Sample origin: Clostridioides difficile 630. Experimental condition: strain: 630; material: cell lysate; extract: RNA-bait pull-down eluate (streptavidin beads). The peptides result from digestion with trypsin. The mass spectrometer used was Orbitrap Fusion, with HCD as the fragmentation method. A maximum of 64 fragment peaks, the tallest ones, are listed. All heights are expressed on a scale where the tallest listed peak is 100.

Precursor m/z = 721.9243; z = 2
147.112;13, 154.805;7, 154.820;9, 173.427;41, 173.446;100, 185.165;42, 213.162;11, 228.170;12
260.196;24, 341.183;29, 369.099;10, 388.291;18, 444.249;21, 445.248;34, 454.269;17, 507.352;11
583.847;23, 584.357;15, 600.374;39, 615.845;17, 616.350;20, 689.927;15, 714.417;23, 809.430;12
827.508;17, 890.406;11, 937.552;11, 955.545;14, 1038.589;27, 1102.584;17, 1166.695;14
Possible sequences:
1. IVKM[Oxidation]QINPDKIK (99%)
PTMs: oxidation on M4 | Explained intensity: 53% | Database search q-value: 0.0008 | From protein: Polyribonucleotide nucleotidyltransferase (pnp, Q18BI4) | Organism: Clostridioides difficile
Peak assignments: a2+ = 185.165 | y5+ = 600.374 | int PDK = 341.183 | y9-CH4SO+ = 1038.589 | y2+ = 260.196 | y10-CH4SO++ = 583.847 | y6+ = 714.417 | b5+ = 616.350 | y3+ = 388.291 | y9+ = 1102.584 | y7+ = 827.508 | y10++ = 615.845 | p-CH4SO++ = 689.927 | y8+ = 955.545 | y1+ = 147.112 | b2+ = 213.162 | y8-H2O+ = 937.552